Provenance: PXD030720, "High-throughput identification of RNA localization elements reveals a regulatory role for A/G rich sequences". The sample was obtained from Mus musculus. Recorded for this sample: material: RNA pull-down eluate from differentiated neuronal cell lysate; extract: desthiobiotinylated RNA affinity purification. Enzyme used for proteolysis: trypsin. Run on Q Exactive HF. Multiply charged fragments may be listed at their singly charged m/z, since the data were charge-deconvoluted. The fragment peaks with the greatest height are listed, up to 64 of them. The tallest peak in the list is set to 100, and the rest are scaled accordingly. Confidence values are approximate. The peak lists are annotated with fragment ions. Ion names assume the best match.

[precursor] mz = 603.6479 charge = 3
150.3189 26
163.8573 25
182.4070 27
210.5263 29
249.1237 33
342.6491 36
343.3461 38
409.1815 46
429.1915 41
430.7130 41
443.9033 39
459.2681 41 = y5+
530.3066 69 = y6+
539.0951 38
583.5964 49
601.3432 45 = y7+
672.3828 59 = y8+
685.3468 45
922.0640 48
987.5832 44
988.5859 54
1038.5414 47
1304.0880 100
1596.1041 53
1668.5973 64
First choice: FSFPGTTGSLAAAAAAAAAR, probability 60% or something unlisted, probability 40%